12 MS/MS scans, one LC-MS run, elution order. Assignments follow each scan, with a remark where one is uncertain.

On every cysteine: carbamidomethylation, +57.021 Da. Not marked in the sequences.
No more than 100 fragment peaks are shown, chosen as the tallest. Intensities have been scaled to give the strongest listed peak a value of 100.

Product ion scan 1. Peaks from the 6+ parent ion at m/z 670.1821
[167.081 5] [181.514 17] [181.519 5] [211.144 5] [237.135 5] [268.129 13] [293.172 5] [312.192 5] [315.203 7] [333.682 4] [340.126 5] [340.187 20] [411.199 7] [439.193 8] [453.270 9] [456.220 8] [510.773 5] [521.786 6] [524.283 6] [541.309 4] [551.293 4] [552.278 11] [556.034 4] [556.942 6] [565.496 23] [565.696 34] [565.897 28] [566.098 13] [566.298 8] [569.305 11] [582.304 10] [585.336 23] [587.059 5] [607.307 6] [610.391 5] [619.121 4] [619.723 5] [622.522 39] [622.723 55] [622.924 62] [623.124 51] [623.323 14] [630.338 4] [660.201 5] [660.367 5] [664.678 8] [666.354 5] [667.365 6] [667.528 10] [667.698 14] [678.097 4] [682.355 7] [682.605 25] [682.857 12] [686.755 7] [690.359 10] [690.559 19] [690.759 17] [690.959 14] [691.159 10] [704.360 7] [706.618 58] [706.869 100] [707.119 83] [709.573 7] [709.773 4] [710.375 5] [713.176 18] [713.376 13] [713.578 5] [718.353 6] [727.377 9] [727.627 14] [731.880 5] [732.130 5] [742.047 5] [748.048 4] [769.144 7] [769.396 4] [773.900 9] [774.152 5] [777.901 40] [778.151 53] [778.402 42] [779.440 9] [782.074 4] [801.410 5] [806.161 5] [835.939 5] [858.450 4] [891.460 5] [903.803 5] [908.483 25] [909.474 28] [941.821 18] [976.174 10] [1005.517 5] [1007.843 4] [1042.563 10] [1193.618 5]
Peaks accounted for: y5 = 585.34, y5(2+) = 293.17, y10 = 1042.56, y10(2+) = 521.79, y15(2+) = 801.41, y22(3+) = 782.07, y26(3+) = 909.47, y27(3+) = 941.82, b6 = 456.22, b7 = 569.31, b8 = 666.35, b9 = 779.44, b10 = 908.48, b13 = 1193.62, b5-NH3 = 340.13, b6-NH3 = 439.19, b7-H2O = 551.29, b7-NH3 = 552.28, b10-NH3 = 891.46, a7 = 541.31
Match: GGANGVLPLEPSTPPGLDSSGRELLGHDHISGGKQPLAER, probability 90%
Share of listed intensity explained: 14%; Cleavages seen: 11 of 39; Precursor neutral mass: 4015.049 Da

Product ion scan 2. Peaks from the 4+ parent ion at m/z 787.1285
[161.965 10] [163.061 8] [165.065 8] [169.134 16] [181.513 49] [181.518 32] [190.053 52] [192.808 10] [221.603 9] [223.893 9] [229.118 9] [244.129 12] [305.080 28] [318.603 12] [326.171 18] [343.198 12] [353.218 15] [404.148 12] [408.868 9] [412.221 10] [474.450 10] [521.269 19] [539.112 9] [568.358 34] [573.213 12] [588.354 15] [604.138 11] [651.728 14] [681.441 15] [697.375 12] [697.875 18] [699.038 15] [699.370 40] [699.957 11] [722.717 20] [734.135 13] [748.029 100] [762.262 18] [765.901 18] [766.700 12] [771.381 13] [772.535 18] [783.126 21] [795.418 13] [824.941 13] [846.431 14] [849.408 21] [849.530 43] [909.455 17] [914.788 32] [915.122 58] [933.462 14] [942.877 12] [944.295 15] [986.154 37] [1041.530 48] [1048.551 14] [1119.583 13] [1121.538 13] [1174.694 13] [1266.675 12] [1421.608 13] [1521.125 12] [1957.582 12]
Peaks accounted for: y5 = 568.36, y6 = 681.44, y8 = 849.53, y11 = 1174.69, y21(3+) = 699.04, y22(3+) = 722.72, y24(3+) = 795.42, y27(3+) = 914.79, y29(3+) = 986.15, b1 = 190.05, b2 = 305.08, b3 = 404.15, b6 = 762.26, int. EPV = 326.17, y27(3+)+i = 915.12
Match: [Acetyl]-M[Oxidation]DVDNEFAAPAHAAADSAEPVEPALPPAKR, probability 90%
Share of listed intensity explained: 33%; Cleavages seen: 10 of 29; Precursor neutral mass: 3144.485 Da

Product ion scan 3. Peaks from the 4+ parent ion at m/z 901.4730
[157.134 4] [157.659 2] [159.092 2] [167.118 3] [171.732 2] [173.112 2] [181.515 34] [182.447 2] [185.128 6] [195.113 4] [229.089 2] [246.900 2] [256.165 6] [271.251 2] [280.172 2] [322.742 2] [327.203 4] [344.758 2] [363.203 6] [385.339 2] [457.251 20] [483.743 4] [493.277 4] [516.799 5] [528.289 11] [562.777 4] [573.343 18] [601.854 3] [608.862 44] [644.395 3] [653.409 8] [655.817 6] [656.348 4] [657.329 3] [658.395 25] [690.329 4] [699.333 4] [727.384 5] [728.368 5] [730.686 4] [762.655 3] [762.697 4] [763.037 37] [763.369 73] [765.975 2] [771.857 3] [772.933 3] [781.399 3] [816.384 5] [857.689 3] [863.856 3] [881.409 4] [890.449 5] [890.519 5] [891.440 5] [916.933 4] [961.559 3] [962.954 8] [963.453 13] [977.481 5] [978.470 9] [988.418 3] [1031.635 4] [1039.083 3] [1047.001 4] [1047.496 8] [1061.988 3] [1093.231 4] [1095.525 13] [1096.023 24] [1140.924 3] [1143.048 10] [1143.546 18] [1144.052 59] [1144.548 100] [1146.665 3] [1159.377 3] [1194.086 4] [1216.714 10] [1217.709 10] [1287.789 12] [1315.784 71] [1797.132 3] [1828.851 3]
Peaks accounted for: y5 = 457.25, y6 = 528.29, y7 = 656.35, y8 = 727.38, y9 = 890.45, y10 = 977.48, y20(2+) = 962.95, y22(2+) = 1047.00, y23(2+) = 1095.53, y23(3+) = 730.69, y24(2+) = 1144.05, y24(3+) = 763.04, b2 = 185.13, b3 = 256.17, b4 = 327.20, b7 = 653.41, b11 = 1031.64, b12(2+) = 573.34, b13 = 1216.71, b13(2+) = 608.86, b14 = 1315.78, b14(2+) = 658.40, b2-H2O = 167.12, a2 = 157.13, a14 = 1287.79, int. PP = 195.11, int. PPPA = 363.20, int. PPALN = 493.28, imm. W = 159.09, y24(3+)+i = 763.37, y20(2+)+i = 963.45, y22(2+)+i = 1047.50, y23(2+)+i = 1096.02, y24(2+)+i = 1144.55, b13+i = 1217.71
Match: LAAAGLRPPALNAVPPPAPPSHGGASAWSYAQAPGAGR via the M+1 peak, probability 90%
Share of listed intensity explained: 75%; Cleavages seen: 17 of 37; Precursor neutral mass: 3601.863 Da (M+1 peak)

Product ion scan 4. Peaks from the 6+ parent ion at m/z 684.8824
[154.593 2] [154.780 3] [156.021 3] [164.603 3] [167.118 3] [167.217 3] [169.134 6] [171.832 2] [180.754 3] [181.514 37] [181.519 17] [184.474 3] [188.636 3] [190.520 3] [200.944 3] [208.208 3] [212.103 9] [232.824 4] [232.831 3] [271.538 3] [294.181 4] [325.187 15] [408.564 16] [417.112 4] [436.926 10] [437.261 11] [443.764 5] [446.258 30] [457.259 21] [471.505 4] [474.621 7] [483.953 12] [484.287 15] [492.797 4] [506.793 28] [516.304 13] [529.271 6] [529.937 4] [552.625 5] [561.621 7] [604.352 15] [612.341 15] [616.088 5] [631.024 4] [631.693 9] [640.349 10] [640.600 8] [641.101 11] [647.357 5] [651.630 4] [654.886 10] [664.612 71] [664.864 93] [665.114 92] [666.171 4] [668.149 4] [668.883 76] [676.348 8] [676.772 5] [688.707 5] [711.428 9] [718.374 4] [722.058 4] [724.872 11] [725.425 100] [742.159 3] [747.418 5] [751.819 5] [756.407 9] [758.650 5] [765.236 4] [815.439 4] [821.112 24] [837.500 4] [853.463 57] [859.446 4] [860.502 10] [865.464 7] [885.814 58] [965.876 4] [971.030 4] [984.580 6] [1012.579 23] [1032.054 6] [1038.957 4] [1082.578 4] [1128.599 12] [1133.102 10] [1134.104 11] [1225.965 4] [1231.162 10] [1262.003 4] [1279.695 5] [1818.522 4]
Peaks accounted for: y6 = 747.42, y7 = 860.50, y10(2+) = 604.35, y16(3+) = 631.02, y18(2+) = 1032.05, y19(2+) = 1082.58, y19(3+) = 722.06, y20(2+) = 1133.10, y22(2+) = 1231.16, y22(3+) = 821.11, y23(2+) = 1279.70, y23(3+) = 853.46, y24(3+) = 885.81, b8(2+) = 457.26, b9 = 1012.58, b9(2+) = 506.79, b11(2+) = 612.34, b11(3+) = 408.56, b12(2+) = 668.88, b12(3+) = 446.26, b13(2+) = 725.43, b13(3+) = 483.95, b14(3+) = 516.30, a9 = 984.58, int. PN = 212.10, int. PPV = 294.18, int. PNL = 325.19, b13(3+)+i = 484.29
Match: RNAHVVVHVPNLLPPPVTTGDVTTRPEPHLLNTMLLR, probability 90%
Share of listed intensity explained: 49%; Cleavages seen: 14 of 36; Precursor neutral mass: 4103.251 Da

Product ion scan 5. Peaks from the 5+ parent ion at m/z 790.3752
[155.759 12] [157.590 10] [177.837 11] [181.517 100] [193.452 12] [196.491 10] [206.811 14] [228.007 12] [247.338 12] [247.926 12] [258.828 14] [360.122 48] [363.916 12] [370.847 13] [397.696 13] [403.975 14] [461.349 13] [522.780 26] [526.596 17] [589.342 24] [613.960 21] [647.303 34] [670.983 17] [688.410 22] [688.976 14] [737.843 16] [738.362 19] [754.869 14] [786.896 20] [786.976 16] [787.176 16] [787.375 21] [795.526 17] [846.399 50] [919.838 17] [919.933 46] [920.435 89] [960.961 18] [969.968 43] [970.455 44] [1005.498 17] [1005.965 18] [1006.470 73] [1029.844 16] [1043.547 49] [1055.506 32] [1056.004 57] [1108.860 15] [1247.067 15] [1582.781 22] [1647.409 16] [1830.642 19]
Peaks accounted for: y5 = 589.34, y6 = 688.41, y9 = 1043.55, y13(2+) = 738.36, y15(2+) = 846.40, y16(2+) = 919.93, b17(2+) = 970.46, b17(3+) = 647.30, b18(2+) = 1005.97, b18(3+) = 670.98, b19(2+) = 1055.51, y17-NH3(2+) = 960.96, prec-NH3(5+) = 786.98, prec-NH3(5+)+i = 787.18, prec-NH3(5+)+2i = 787.38, y16(2+)+i = 920.44, b19(2+)+i = 1056.00
Match: KLSDGSLM[Oxidation]TFSHIYPMDAVFDTM[Oxidation]ADVPEEVATNKR, probability 40%; alternatively KLSDGSLMTFSHIYPM[Oxidation]DAVFDTM[Oxidation]ADVPEEVATNKR, probability 20%
Precursor neutral mass: 3946.840 Da

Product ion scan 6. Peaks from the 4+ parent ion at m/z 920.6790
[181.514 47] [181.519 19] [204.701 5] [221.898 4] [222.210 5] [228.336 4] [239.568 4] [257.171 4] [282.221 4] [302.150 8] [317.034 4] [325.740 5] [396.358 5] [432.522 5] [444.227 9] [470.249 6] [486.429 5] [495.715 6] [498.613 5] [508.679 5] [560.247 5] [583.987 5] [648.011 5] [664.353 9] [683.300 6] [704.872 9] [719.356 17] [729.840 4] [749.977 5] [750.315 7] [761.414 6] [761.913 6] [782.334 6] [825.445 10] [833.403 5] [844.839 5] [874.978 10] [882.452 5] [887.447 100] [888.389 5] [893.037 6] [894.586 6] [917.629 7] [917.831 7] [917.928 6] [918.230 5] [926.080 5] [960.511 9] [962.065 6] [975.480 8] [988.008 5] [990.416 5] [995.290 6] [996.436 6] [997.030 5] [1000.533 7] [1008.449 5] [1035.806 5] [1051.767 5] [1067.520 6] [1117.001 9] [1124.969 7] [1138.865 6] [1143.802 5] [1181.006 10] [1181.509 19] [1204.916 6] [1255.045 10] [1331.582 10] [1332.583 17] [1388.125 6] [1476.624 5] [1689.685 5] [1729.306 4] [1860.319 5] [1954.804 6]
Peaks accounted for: y7 = 719.36, y9 = 887.45, y9(2+) = 444.23, y10 = 1000.53, b7 = 782.33, b14(2+) = 683.30, b16(2+) = 844.84, b22(2+) = 1181.01, y17-NH3(2+) = 882.45, b25-H2O(2+) = 1331.58, b26-H2O(2+) = 1388.13, int. PNANY = 560.25, b22(2+)+i = 1181.51
Match: TPEDHTTPGAVDSGCYPNANYLFATLPAPTTDASK, probability 60%
Precursor neutral mass: 3678.687 Da

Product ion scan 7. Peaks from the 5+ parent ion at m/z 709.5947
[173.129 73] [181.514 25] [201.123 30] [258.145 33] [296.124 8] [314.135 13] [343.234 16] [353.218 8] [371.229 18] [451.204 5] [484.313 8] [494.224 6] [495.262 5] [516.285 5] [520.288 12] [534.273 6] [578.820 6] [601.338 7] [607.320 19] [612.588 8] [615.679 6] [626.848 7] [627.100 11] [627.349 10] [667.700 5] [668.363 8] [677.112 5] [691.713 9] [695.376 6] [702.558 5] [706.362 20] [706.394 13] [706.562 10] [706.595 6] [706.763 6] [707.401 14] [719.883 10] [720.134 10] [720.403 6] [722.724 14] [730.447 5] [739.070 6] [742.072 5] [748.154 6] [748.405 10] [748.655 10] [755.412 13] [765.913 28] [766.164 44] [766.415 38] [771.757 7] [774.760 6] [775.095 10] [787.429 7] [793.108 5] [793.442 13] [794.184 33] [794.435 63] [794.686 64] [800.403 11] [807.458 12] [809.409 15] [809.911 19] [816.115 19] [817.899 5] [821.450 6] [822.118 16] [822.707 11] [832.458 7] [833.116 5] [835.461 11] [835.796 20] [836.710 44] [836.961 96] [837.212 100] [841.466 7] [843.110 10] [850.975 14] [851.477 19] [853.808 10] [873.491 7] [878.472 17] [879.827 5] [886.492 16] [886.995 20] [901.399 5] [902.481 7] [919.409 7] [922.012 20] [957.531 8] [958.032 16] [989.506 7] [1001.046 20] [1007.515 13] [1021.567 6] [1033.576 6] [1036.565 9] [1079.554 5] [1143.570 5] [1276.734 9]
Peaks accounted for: y8 = 730.45, y14 = 1276.73, y15(2+) = 707.40, y17(2+) = 807.46, y18(2+) = 850.98, y19(2+) = 886.49, y20(2+) = 922.01, y21(2+) = 957.53, y22(2+) = 1001.05, y22(3+) = 667.70, y23(2+) = 1036.57, b2 = 201.12, b3 = 258.15, b4 = 371.23, b5 = 484.31, b4-H2O = 353.22, a2 = 173.13, a4 = 343.23, y18(2+)+i = 851.48, y19(2+)+i = 887.00, y21(2+)+i = 958.03
Match: SLGLLALTAHAAGGPAAASAAASSLHAALGPHAGLSAALK, probability 90%
Share of listed intensity explained: 24%; Cleavages seen: 14 of 39; Precursor neutral mass: 3542.937 Da

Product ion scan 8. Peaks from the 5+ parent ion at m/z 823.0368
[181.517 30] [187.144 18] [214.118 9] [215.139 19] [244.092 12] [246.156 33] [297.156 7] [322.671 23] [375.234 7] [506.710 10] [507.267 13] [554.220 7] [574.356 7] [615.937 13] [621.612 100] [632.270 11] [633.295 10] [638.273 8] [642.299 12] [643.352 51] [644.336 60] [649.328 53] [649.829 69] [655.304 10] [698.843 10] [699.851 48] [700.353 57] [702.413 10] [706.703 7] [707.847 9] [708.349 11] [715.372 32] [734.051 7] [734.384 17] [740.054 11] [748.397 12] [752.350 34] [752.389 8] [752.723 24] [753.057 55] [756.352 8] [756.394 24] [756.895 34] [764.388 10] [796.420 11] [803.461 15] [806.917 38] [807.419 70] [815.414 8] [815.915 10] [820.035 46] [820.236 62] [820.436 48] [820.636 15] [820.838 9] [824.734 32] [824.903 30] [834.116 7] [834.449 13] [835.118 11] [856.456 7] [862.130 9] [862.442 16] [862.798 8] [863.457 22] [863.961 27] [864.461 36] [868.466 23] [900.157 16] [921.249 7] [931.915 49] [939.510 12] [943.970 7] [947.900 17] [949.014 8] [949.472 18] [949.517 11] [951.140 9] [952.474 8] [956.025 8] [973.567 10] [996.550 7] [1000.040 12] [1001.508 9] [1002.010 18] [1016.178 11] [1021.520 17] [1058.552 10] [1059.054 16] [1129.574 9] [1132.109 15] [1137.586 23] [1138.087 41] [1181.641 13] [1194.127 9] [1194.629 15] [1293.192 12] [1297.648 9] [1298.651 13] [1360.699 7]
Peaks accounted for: y2 = 246.16, y6 = 643.35, y13 = 1297.65, y13(2+) = 649.33, y14(2+) = 699.85, y15(2+) = 756.39, y16(2+) = 806.92, y17(2+) = 863.46, b7 = 748.40, b18(2+) = 1001.51, y19-H2O(2+) = 939.51, y13(2+)+i = 649.83, y14(2+)+i = 700.35, y15(2+)+i = 756.90, y16(2+)+i = 807.42, y17(2+)+i = 863.96, y17(2+)+2i = 864.46, b18(2+)+i = 1002.01, y13+i = 1298.65
Match: NTGKYAISYNFSMKPLSVLTGLLTITPASGNIDPGKDAR, probability 90%
Share of listed intensity explained: 31%; Cleavages seen: 9 of 38; Precursor neutral mass: 4110.148 Da

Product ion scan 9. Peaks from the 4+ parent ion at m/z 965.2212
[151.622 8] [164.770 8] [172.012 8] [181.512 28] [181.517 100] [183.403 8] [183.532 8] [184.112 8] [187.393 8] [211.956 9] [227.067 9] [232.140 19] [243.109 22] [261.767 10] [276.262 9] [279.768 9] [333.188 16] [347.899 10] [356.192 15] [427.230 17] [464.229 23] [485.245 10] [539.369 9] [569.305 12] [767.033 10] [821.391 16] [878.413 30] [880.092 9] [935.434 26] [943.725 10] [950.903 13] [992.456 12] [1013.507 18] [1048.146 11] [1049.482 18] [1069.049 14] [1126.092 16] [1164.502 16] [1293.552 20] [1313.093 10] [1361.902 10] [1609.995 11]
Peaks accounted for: y2 = 232.14, y3 = 333.19, y4 = 464.23, y9 = 821.39, y10 = 878.41, y11 = 935.43, y12 = 992.46, y13 = 1049.48, y14 = 1164.50, y15 = 1293.55, b2 = 243.11, b3 = 356.19, b4 = 427.23, b6 = 569.31, b20(2+) = 1069.05
Match: NQLAAALQEVATLNAERDDILMALEDGGGGGGGSVMTGR, probability 90%
Share of listed intensity explained: 42%; Cleavages seen: 15 of 38; Precursor neutral mass: 3856.856 Da

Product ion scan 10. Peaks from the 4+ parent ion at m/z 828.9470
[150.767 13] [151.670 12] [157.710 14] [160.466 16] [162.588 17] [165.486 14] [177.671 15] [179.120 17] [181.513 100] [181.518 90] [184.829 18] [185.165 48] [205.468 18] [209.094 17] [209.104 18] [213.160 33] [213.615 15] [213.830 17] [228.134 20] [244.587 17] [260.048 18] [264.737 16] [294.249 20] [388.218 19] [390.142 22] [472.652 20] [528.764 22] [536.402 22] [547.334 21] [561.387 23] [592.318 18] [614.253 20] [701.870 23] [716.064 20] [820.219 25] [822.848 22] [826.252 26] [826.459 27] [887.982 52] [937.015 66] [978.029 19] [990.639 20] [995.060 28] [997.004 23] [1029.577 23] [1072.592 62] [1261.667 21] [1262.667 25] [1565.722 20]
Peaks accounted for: y10 = 1261.67, y16(2+) = 937.02, y19(2+) = 1072.59, b2 = 213.16, a2 = 185.17, y10+i = 1262.67
Match: LVEALAEENSLSAIVQVTLAYEELMLAHKK, probability 60%
Precursor neutral mass: 3311.759 Da

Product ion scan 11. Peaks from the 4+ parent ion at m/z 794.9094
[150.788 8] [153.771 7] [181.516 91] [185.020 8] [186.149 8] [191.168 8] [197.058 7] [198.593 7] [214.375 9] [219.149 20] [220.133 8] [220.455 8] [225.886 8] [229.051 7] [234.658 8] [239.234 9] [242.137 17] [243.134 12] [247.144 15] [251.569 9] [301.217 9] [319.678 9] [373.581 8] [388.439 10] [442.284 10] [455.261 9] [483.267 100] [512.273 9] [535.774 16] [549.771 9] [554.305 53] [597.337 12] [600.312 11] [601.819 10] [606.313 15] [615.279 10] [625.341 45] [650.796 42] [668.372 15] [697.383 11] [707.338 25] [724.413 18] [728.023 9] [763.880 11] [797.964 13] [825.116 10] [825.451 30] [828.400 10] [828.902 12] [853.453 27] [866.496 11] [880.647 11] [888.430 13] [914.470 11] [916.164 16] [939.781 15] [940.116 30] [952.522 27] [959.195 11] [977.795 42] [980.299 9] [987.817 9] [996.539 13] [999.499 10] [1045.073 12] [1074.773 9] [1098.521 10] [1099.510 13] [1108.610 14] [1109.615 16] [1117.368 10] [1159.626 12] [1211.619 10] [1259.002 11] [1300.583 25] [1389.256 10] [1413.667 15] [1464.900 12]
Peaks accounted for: y5 = 483.27, y5(2+) = 242.14, y6 = 554.31, y7 = 625.34, y8 = 724.41, y9 = 853.45, y10 = 952.52, y12 = 1108.61, b5 = 455.26, b7 = 597.34, b8 = 668.37, b14 = 1300.58, b15 = 1413.67, y12+i = 1109.62
Match: LAAAQAAAADDEMALLEASLAAGVVEVAAPGPGR, probability 90%
Share of listed intensity explained: 31%; Cleavages seen: 12 of 33; Precursor neutral mass: 3175.608 Da

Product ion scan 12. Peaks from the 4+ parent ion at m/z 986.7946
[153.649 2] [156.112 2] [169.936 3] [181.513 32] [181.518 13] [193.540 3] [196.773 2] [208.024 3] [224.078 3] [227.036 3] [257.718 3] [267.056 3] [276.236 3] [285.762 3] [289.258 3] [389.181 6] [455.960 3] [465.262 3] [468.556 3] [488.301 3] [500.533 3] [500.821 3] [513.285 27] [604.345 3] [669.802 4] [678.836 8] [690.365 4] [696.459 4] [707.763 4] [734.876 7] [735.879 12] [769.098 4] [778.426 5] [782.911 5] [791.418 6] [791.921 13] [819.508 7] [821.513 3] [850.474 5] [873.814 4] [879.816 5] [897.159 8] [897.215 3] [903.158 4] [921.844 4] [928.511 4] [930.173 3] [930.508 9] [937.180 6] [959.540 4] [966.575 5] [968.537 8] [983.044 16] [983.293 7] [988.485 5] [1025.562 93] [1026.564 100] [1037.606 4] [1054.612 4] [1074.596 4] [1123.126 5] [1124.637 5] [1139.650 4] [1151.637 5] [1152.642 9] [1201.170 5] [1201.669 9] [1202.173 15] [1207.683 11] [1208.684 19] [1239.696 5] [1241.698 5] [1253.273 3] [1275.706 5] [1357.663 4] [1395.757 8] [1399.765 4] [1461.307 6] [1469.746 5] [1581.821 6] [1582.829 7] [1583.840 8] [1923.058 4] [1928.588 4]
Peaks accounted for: y8 = 928.51, y9 = 1025.56, y9(2+) = 513.29, y11 = 1239.70, b12(2+) = 734.88, b13 = 1581.82, b13(2+) = 791.42, y21-H2O(2+) = 1124.64, b13-NH3(2+) = 782.91, y9+i = 1026.56, b13+i = 1582.83, b13+2i = 1583.84
Match: GFKDQIYDIFQLLPPKLQVGVFSATLPPEALEITR, probability 60%
Precursor neutral mass: 3943.149 Da

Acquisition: The sample was sourced from Chlamydomonas reinhardtii. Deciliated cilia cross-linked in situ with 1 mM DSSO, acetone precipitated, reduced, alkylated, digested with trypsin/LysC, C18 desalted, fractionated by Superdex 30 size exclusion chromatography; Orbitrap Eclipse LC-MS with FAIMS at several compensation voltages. Sample details: strain: CC-4422 (dhc1b-3, mt+); genotype: dhc1b-3 temperature-sensitive dynein-2 heavy chain mutant; material: cilia; treatment: 34 °C for 10 hours, in situ DSSO cross-linking; medium: Tris-acetate-phosphate (TAP); extract: DSSO cross-linked peptides, size exclusion chromatography fraction; fraction: SEC B2. The enzyme used for digestion was trypsin. Spectra from Orbitrap Eclipse.